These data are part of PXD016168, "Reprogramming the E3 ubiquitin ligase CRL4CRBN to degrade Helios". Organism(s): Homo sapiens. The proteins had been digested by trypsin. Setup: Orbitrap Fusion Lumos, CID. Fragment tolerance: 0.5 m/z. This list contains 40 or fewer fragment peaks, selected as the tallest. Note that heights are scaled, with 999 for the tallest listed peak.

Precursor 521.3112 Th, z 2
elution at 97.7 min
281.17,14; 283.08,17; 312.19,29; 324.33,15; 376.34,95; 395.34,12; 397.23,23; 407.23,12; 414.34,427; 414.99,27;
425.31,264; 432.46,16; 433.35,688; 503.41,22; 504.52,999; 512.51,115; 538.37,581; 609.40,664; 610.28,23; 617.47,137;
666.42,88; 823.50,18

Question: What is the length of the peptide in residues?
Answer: Length: 7 residues.

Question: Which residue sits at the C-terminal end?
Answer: K (lysine).

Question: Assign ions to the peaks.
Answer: 376.34 -> y1, 504.52 -> y2, 312.19 -> b3, 538.37 -> b5, 666.42 -> b6, 512.51 -> precursor-H2O++

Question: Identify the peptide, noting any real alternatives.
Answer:
1. [Acetyl]-VLGPEQK[TMT6plex] 90%

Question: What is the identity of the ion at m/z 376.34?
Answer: For m/z 376.34, the assignment is y1: the last residue (K), charge 1+.

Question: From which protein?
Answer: Natural resistance-associated macrophage protein 2 (SLC11A2, P49281), residues 2 to 8.